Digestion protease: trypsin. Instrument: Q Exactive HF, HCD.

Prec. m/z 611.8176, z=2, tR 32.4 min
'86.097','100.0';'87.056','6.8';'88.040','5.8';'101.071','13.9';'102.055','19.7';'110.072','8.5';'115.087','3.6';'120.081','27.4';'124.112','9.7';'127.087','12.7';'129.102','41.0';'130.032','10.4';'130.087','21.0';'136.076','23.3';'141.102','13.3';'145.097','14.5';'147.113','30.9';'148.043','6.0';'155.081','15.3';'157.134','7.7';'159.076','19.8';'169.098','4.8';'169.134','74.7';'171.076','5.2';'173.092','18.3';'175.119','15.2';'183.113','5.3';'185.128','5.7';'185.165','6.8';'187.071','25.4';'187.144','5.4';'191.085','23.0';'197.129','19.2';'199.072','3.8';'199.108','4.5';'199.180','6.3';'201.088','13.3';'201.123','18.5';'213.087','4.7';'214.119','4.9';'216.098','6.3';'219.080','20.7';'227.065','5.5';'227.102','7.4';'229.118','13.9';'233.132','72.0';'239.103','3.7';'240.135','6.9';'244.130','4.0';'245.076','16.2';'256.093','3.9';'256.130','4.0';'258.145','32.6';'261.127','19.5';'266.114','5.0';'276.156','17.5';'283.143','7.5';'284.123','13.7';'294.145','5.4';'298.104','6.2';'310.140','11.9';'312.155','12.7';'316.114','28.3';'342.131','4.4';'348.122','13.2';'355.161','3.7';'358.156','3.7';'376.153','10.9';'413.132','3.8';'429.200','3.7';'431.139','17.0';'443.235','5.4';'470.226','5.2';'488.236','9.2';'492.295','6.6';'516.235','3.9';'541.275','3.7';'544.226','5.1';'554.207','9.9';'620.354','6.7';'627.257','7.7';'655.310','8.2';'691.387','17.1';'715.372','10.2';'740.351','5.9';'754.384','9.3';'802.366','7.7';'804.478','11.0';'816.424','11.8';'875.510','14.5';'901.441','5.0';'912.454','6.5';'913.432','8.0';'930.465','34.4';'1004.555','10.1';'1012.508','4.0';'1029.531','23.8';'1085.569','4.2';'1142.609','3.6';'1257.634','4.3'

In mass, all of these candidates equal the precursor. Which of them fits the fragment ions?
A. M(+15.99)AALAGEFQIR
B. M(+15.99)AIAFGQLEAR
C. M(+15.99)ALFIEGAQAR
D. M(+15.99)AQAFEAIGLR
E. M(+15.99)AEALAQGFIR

Option E. The b and y ions that match come to 3 for A, 3 for B, 3 for C, 3 for D and 9 for E.

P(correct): 99%
Peaks accounted for:
imm(L/I)	86.097
imm(F)	120.081
a2	191.085
b2	219.080
imm(E)	102.055
y6	691.387
b2-CH4SO	155.081
y1	175.119
y8	875.510
imm(Q)	101.071
b3-CH4SO	284.123
b3	348.122
y7	804.478
y9	1004.555
y5	620.354
y4	492.295
b4-CH4SO	355.161